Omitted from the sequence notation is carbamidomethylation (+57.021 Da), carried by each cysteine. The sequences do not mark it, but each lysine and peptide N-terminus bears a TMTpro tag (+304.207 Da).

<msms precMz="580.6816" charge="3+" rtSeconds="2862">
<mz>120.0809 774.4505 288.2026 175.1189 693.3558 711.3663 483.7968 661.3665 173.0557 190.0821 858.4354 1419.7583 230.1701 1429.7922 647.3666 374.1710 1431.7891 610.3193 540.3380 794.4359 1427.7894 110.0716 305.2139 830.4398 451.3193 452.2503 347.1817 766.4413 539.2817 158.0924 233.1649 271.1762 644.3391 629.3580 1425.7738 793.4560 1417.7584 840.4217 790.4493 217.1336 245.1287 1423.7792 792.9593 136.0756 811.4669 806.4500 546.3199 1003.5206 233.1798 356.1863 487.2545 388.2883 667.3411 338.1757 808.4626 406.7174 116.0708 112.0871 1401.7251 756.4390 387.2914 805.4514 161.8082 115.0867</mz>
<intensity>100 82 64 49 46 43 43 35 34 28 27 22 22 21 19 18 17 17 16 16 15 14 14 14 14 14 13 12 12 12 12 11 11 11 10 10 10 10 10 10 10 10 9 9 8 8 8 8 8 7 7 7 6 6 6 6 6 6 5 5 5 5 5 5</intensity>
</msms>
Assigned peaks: 175.12 [y1 +R]; 288.20 [y2 +L]; 661.37 [y5 +PFE]; 774.45 [y6 +I]; 1003.52 [y8 +ND]; 483.80 [b3++ +KND]; 540.34 [b4++ +I]; 158.09 [y1-NH3]; 271.18 [y2-NH3]; 644.34 [y5-NH3]; 756.44 [y6-H2O]; 374.17 [internal-PFE]; 487.25 [internal-IPFE]; 112.09 [immonium R-NH3]; 120.08 [immonium F]; 305.21 [tag ion]
Proposed sequence: KNDIPFELR - 0.99
Mods: only the fixed ones
Mass error: +0.2 ppm
Intensity explained: 43%
Protein match: Glutathione S-transferase theta-1 (GSTT1, P30711)
Protein positions: 23-31
Precursor neutral mass: 1739.023 Da
Order not fixed by the main ion series: N2-D3, P5-E7

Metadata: The sample was obtained from Homo sapiens. Sample conditions: strain: PC3; fraction: 12. The digest was prepared with trypsin. Setup: Q Exactive, HCD.